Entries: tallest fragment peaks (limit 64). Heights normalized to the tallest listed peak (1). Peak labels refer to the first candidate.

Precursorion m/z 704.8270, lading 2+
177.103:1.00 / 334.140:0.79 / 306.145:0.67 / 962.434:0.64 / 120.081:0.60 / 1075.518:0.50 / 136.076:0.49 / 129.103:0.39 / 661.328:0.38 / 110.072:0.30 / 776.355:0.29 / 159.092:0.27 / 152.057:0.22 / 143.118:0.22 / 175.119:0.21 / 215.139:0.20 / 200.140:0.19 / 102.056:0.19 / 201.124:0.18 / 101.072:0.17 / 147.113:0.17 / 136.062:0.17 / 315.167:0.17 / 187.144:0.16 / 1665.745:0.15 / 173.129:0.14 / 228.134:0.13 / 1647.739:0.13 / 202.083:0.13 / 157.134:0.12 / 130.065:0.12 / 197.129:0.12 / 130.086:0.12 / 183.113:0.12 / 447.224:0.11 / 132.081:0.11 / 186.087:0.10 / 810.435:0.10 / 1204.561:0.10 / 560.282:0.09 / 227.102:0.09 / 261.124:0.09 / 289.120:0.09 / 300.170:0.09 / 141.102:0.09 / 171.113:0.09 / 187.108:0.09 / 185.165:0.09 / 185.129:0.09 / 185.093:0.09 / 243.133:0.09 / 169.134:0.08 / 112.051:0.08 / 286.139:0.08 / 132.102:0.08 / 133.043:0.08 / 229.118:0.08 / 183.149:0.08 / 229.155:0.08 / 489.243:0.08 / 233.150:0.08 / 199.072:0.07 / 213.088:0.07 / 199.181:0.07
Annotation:
175.119	y1 +R
489.243	y4 +GQE
560.282	y5 +A
661.328	y6 +T
776.355	y7 +D
962.434	y8 +W
1075.518	y9 +I
1204.561	y10 +E
334.140	b2 +(cam)-FE
447.224	b3 +I
177.103	a1
306.145	a2
186.087	internal GQ
215.139	internal EI-CO
243.133	internal EI
300.170	internal IW
101.072	imm Q
102.056	imm E
120.081	imm F
159.092	imm W
Candidate peptides:
  (cam)-FEIWDTAGQER, favoured, 80%

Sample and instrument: Sample organism: Mus musculus. Sample conditions: strain: NOD; material: pancreatic islets. enzyme=trypsin. Note that the instrument was timsTOF. These are deconvoluted peaks, so an ion of higher charge, the precursor included, can appear at its 1+ m/z.